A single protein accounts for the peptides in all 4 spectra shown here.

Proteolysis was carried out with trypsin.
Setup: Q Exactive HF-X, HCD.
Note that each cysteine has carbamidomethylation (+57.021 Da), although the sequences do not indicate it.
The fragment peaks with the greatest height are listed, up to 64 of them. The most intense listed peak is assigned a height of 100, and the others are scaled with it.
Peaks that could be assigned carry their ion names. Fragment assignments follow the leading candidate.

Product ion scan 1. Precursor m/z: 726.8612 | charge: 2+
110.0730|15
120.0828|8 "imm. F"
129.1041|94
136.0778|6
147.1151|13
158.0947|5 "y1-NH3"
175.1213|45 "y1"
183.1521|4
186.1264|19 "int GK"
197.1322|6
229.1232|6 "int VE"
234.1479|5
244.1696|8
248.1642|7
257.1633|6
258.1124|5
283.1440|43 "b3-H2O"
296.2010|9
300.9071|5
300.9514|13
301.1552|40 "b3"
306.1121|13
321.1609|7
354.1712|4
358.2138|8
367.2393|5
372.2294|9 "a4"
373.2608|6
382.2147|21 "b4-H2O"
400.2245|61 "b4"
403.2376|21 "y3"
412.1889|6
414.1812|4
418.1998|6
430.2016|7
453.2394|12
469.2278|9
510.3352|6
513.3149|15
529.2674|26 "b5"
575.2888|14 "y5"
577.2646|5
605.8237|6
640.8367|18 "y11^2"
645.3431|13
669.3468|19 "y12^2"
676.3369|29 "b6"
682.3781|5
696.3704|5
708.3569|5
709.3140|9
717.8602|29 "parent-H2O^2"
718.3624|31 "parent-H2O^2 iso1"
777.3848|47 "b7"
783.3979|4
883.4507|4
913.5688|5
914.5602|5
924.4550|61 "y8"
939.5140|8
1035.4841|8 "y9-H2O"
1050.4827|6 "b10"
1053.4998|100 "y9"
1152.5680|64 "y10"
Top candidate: DGKVEFTTGDVER
Conf.: 0.99

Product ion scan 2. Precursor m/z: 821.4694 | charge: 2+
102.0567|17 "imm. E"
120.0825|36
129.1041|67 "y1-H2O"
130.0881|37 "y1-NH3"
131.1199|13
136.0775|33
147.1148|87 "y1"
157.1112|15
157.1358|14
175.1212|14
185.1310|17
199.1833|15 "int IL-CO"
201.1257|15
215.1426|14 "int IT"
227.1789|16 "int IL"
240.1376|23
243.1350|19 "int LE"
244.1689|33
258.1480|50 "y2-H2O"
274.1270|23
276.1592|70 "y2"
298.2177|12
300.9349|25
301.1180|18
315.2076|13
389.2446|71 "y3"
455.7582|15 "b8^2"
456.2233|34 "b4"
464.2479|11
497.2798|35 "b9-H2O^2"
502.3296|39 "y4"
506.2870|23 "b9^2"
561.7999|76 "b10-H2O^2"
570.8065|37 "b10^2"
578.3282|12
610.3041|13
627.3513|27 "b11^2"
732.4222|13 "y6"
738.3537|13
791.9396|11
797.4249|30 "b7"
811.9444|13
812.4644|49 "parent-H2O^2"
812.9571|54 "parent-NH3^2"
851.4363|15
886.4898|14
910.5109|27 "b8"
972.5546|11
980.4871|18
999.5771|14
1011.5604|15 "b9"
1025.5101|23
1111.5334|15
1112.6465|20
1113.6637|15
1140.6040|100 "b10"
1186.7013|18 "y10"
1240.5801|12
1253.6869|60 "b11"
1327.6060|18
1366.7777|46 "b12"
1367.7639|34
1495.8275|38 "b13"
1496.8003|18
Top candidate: RPSDVLEITEILEK
Conf.: 0.99

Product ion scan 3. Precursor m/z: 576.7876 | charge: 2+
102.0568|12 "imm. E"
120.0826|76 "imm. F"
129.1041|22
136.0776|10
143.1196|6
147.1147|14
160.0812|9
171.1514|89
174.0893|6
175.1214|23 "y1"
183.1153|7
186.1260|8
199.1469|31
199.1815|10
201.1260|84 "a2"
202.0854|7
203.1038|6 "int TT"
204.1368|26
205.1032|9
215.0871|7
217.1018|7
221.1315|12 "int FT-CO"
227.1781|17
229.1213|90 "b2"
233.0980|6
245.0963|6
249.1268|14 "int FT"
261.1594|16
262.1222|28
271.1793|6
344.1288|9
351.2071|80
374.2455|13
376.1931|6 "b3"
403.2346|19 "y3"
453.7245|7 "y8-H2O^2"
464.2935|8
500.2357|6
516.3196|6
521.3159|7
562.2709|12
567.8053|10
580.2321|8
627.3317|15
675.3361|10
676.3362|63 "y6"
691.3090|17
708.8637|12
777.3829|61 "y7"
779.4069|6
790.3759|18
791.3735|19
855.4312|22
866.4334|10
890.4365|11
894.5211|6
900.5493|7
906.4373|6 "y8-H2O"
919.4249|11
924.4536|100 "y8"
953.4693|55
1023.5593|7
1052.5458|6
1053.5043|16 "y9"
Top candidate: VEFTTGDVER
Conf.: 0.99
Further peaks fit a co-eluting peptide: VVSSEEFINK, 2+, precursor 576.31. Ions: y1 147.1147, b2 199.1469, y2 261.1594, y3 374.2455, y4 521.3159, y6 779.4069, y7 866.4334, y8 953.4693, y9 1052.5458

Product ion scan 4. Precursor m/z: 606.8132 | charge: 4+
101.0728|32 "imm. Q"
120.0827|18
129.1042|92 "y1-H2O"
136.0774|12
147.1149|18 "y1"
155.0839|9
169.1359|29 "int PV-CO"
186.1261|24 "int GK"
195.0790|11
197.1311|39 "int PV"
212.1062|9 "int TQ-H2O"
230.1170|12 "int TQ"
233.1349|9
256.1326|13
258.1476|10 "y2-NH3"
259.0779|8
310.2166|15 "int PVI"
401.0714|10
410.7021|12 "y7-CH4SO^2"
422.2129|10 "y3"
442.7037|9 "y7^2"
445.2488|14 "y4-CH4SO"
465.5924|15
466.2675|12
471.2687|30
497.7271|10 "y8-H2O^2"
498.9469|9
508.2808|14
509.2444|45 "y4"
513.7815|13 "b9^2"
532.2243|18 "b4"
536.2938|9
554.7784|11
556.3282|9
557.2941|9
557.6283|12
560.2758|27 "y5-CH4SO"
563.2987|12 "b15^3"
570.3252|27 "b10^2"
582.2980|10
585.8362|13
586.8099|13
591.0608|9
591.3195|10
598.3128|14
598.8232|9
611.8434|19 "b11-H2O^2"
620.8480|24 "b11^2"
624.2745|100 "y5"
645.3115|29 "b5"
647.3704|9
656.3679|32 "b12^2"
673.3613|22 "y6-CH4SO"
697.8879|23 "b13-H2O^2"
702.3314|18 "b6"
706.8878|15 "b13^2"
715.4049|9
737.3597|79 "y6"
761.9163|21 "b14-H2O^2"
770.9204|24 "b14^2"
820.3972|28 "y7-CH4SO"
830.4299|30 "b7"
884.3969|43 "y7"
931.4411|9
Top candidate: KCNELGKPVITATQM[+15.9949]LDSM[+15.9949]QK
Conf.: 0.99

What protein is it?
Pyruvate kinase (pyk, A0AAW9JYQ7, Carnobacterium maltaromaticum).

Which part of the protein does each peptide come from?
DGKVEFTTGDVER (79-91), VEFTTGDVER (82-91), RPSDVLEITEILEK (196-209), KCNELGKPVITATQMLDSMQK (266-286).

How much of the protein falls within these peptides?
8% of the protein: 48 of 585 residues.